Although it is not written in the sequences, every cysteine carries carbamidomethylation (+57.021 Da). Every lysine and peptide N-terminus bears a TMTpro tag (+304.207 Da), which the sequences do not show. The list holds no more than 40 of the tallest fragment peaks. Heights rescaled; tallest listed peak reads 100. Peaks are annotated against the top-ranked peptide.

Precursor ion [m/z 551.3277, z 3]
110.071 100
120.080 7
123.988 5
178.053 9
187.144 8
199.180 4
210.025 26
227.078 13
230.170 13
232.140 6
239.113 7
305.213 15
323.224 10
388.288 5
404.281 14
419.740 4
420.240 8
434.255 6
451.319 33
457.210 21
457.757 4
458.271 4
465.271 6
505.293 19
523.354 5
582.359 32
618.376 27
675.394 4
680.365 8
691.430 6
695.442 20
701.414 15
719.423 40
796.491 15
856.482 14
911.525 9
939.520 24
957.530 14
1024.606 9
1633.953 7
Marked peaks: {"110.071": "H immonium", "239.113": "internal-TH", "305.213": "intact tag", "419.740": "b5-18^2+", "434.255": "b1", "451.319": "y1", "458.271": "y5-18^2+", "505.293": "b2", "582.359": "y2", "618.376": "b3", "691.430": "a4", "695.442": "y3", "701.414": "b4-18", "719.423": "b4", "796.491": "y4", "856.482": "b5", "939.520": "b6-18", "957.530": "b6"}
Suggested sequence: EALTHTLMK (0.99)
Mass error: -0.7 ppm; Matched intensity: 66%; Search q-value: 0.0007; Measured neutral mass: 1650.961 Da; Order not fixed by the main ion series: none

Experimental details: Digestion protease: trypsin. The mass spectrometer was Orbitrap Exploris 480. Processing: isotope clusters collapsed and converted to charge 1; other peaks left as measured.